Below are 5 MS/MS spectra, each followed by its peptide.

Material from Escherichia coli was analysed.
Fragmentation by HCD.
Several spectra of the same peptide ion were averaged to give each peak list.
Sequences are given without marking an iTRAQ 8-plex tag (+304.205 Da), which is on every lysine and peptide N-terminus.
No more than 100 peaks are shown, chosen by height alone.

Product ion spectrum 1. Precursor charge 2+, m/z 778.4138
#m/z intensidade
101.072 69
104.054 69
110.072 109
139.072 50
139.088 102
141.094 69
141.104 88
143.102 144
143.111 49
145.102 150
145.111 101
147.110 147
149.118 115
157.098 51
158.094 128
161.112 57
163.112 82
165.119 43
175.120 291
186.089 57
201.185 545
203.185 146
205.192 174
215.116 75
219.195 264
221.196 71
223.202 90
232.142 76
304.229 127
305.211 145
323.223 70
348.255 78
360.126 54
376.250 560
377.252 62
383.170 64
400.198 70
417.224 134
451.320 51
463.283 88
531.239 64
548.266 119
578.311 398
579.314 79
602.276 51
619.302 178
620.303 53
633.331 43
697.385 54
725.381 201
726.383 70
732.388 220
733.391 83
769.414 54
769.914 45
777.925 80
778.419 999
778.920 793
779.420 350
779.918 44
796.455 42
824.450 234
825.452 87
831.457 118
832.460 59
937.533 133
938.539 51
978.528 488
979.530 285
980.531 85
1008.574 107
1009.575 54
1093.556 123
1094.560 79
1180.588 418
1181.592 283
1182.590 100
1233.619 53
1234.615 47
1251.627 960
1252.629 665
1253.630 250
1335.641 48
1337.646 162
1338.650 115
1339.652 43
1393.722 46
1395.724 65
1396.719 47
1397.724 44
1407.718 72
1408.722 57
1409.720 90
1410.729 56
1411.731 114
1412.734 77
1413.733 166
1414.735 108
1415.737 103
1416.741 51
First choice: ASDFVLAMGQGR
Probability correct: 0.99
Mods: only the fixed ones | Bonds covered: 10 of 11 | Species: Escherichia coli
Annotated peaks: 101.072 is imm. Q, 104.054 is imm. M, 158.094 is y1-NH3+, 175.120 is y1+, 186.089 is internal GQ, 215.116 is y2-NH3+, 232.142 is y2+, 305.211 is whole tag, 348.255 is a1+, 376.250 is b1+, 377.252 is b1+ isotope, 400.198 is y4-NH3+, 417.224 is y4+, 463.283 is b2+, 531.239 is y5-NH3+, 548.266 is y5+, 578.311 is b3+, 579.314 is b3+ isotope, 602.276 is y6-NH3+, 619.302 is y6+, 620.303 is y6+ isotope, 697.385 is a4+, 725.381 is b4+, 726.383 is b4+ isotope, 732.388 is y7+, 733.391 is y7+ isotope, 769.414 is p-H2O++, 769.914 is p-H2O++ isotope, 778.419 is p++, 778.920 is p++ isotope, 779.420 is p++ 2nd isotope, 779.918 is p++ 3rd isotope, 796.455 is a5+, 824.450 is b5+, 825.452 is b5+ isotope, 831.457 is y8+, 832.460 is y8+ isotope, 937.533 is b6+, 938.539 is b6+ isotope, 978.528 is y9+, 979.530 is y9+ isotope, 980.531 is y9+ 2nd isotope, 1008.574 is b7+, 1009.575 is b7+ isotope, 1093.556 is y10+, 1094.560 is y10+ isotope, 1180.588 is y11+, 1181.592 is y11+ isotope, 1182.590 is y11+ 2nd isotope

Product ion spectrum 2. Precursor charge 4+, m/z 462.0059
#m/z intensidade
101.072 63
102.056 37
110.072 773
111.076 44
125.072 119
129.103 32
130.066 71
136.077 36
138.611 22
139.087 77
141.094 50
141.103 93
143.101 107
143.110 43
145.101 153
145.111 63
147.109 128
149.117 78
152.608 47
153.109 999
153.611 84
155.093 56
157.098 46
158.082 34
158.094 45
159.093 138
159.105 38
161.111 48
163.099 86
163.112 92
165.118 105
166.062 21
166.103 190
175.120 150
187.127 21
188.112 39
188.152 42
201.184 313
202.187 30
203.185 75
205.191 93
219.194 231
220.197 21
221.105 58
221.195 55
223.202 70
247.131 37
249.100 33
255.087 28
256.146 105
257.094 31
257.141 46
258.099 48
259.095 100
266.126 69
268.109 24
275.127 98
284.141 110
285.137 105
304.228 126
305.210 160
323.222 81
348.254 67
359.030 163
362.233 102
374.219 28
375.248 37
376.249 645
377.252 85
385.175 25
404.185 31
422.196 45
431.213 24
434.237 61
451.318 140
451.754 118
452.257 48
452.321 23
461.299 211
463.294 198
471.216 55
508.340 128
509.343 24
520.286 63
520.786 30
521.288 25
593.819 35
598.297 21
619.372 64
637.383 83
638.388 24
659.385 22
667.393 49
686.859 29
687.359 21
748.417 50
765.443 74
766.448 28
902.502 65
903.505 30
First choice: APWFHHQEGK
Probability correct: 0.99
Mods: only the fixed ones | Bonds covered: 9 of 9 | Species: Escherichia coli
Annotated peaks: 101.072 is imm. Q, 102.056 is imm. E, 110.072 is imm. H, 111.076 is imm. H isotope, 159.093 is imm. W, 305.210 is whole tag, 348.254 is a1+, 374.219 is y4-H2O++, 376.249 is b1+, 377.252 is b1+ isotope, 422.196 is internal FHH, 431.213 is internal PWF, 451.318 is y1+, 451.754 is y5++, 452.257 is y5++ isotope, 452.321 is y1+ isotope, 471.216 is internal WFH, 508.340 is y2+, 509.343 is y2+ isotope, 520.286 is y6++, 520.786 is y6++ isotope, 521.288 is y6++ 2nd isotope, 593.819 is y7++, 619.372 is y3-H2O+, 637.383 is y3+, 638.388 is y3+ isotope, 659.385 is b3+, 686.859 is y8++, 687.359 is y8++ isotope, 748.417 is y4-NH3+, 765.443 is y4+, 766.448 is y4+ isotope, 902.502 is y5+, 903.505 is y5+ isotope

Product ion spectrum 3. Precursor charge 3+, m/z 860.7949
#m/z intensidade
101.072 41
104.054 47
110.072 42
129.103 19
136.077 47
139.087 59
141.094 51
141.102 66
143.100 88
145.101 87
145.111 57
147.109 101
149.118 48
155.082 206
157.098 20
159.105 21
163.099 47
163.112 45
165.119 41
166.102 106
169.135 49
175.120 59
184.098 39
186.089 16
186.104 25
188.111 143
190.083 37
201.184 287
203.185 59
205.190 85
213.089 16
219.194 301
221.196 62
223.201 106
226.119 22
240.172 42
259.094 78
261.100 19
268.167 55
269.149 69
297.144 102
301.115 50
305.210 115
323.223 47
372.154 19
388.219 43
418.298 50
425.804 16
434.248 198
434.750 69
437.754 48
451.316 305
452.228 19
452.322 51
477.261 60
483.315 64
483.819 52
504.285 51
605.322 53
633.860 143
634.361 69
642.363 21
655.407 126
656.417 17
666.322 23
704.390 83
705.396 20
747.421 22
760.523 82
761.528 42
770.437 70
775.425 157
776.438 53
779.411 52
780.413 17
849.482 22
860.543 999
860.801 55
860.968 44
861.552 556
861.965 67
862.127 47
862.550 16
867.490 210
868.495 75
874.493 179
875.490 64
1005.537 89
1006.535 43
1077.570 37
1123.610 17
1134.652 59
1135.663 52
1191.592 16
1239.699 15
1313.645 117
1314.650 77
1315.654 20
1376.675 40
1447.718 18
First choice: GDQVAVMANGQAPGLPN[Deamidated]GFK
Probability correct: 0.99
Mods: deamidation on N17 | Bonds covered: 11 of 19 | Species: Escherichia coli
Annotated peaks: 101.072 is imm. Q, 104.054 is imm. M, 226.119 is internal APG, 268.167 is internal PGL, 305.210 is whole tag, 434.248 is y5++, 434.750 is y5++ isotope, 451.316 is y1+, 452.322 is y1+ isotope, 477.261 is b2+, 605.322 is b3+, 655.407 is y3+, 656.417 is y3+ isotope, 704.390 is b4+, 705.396 is b4+ isotope, 770.437 is y4+, 775.425 is b5+, 776.438 is b5+ isotope, 860.801 is p+++, 867.490 is y5+, 868.495 is y5+ isotope, 874.493 is b6+, 875.490 is b6+ isotope, 1005.537 is b7+, 1006.535 is b7+ isotope, 1134.652 is y8+, 1135.663 is y8+ isotope

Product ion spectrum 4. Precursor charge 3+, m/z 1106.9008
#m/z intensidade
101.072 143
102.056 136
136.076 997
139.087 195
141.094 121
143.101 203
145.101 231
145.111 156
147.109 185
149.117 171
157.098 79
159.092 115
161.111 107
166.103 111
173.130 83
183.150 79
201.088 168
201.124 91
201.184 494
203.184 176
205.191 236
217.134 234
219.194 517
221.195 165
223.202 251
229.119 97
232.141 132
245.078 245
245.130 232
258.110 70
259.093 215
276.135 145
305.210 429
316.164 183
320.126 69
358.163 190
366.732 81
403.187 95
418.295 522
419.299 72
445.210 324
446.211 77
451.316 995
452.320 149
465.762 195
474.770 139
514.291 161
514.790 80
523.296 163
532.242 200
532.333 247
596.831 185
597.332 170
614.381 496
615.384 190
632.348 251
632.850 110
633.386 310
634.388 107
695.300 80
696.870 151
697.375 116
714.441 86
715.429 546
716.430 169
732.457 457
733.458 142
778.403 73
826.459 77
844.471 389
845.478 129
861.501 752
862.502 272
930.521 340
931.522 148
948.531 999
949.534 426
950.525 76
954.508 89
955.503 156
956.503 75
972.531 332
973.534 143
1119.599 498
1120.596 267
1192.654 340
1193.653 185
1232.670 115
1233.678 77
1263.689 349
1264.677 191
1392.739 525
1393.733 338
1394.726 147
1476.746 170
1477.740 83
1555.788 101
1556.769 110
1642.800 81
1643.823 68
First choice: INTVESPFAEYSSLDELFQETYK
Probability correct: 0.99
Mods: only the fixed ones | Bonds covered: 19 of 22 | Species: Escherichia coli
Annotated peaks: 101.072 is imm. Q, 102.056 is imm. E, 136.076 is imm. Y, 173.130 is internal TV-CO, 201.088 is internal AE, 201.124 is internal TV, 217.134 is internal PF-CO, 229.119 is internal VE, 245.078 is internal DE, 245.130 is internal PF, 258.110 is internal QE, 276.135 is internal FQ, 305.210 is whole tag, 316.164 is internal PFA, 358.163 is internal LDE, 403.187 is internal SSLD, 418.295 is b1+, 419.299 is b1+ isotope, 445.210 is internal PFAE, 446.211 is internal PFAE isotope, 451.316 is y1+, 452.320 is y1+ isotope, 532.333 is b2+, 614.381 is y2+, 615.384 is y2+ isotope, 633.386 is b3+, 634.388 is b3+ isotope, 695.300 is internal PFAEYS, 714.441 is b4-H2O+, 715.429 is y3+, 716.430 is y3+ isotope, 732.457 is b4+, 733.458 is b4+ isotope, 826.459 is y4-H2O+, 844.471 is y4+, 845.478 is y4+ isotope, 861.501 is b5+, 862.502 is b5+ isotope, 930.521 is b6-H2O+, 931.522 is b6-H2O+ isotope, 948.531 is b6+, 949.534 is b6+ isotope, 950.525 is b6+ 2nd isotope, 954.508 is y5-H2O+, 955.503 is y5-NH3+, 956.503 is y5-NH3+ isotope, 972.531 is y5+, 973.534 is y5+ isotope, 1119.599 is y6+, 1120.596 is y6+ isotope, 1192.654 is b8+, 1193.653 is b8+ isotope, 1232.670 is y7+, 1233.678 is y7+ isotope, 1263.689 is b9+, 1264.677 is b9+ isotope, 1392.739 is b10+, 1393.733 is b10+ isotope, 1394.726 is b10+ 2nd isotope, 1476.746 is y9+, 1477.740 is y9+ isotope, 1555.788 is b11+, 1556.769 is b11+ isotope, 1642.800 is b12+, 1643.823 is b12+ isotope

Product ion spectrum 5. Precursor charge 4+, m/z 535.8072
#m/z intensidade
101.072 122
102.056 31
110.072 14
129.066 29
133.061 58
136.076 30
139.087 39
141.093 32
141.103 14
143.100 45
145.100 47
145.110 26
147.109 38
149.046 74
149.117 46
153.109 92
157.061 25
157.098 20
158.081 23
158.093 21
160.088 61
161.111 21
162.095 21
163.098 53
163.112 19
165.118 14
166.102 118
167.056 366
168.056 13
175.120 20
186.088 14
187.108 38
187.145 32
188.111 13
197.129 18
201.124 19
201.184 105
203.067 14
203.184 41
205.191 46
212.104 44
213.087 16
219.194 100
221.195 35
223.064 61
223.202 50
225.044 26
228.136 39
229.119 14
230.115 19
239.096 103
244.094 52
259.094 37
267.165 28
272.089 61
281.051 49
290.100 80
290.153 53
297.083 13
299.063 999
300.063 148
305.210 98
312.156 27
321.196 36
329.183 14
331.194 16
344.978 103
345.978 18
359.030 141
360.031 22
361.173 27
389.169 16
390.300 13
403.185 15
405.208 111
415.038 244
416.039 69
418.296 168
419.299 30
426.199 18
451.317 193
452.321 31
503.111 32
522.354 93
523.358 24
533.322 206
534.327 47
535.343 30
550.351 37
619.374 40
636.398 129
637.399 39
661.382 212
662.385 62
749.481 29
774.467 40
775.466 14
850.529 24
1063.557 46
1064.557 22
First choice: IDQLSSDVQTLNAK
Probability correct: 0.99
Mods: only the fixed ones | Bonds covered: 10 of 13 | Species: Escherichia coli
Annotated peaks: 101.072 is imm. Q, 272.089 is internal SSD-H2O, 290.100 is internal SSD, 305.210 is whole tag, 329.183 is internal QLS, 389.169 is internal SSDV, 390.300 is a1+, 403.185 is internal LSSD, 418.296 is b1+, 419.299 is b1+ isotope, 451.317 is y1+, 452.321 is y1+ isotope, 522.354 is y2+, 523.358 is y2+ isotope, 533.322 is b2+, 534.327 is b2+ isotope, 619.374 is y3-NH3+, 636.398 is y3+, 637.399 is y3+ isotope, 661.382 is b3+, 662.385 is b3+ isotope, 749.481 is y4+, 774.467 is b4+, 775.466 is b4+ isotope, 850.529 is y5+, 1063.557 is b7+, 1064.557 is b7+ isotope